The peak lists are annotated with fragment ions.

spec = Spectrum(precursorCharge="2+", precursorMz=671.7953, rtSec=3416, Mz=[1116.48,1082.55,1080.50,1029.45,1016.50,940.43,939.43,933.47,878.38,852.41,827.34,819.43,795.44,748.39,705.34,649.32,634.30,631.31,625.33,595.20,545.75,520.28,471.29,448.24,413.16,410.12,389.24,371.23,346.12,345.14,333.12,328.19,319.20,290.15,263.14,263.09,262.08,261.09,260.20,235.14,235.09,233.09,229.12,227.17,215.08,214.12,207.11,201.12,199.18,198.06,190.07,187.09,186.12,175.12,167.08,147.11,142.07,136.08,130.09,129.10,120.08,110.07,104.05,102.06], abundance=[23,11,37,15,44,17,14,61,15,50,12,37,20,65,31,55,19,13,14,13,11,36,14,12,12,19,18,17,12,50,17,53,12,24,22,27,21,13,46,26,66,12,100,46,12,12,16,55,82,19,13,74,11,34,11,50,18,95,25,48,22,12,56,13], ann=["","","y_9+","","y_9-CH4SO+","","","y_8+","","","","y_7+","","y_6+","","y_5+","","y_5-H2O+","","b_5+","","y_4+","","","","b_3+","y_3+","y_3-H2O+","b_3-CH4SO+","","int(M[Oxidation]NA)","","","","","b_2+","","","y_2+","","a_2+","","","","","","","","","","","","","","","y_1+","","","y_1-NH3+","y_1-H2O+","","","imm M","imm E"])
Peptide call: MMM[Oxidation]NAVEMELK - secure
Calculated mass: 1341.5801 Da | Precursor error: -3.0 ppm | Matched intensity: 40% | Neutral mass: 1341.576 Da | Stretches of unproven order: none

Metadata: The sample was taken from Segatella baroniae B14. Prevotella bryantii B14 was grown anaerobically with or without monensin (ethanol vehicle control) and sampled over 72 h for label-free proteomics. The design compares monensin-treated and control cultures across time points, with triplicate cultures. Proteins were cut into peptides with trypsin. Acquired on Q Exactive HF with HCD.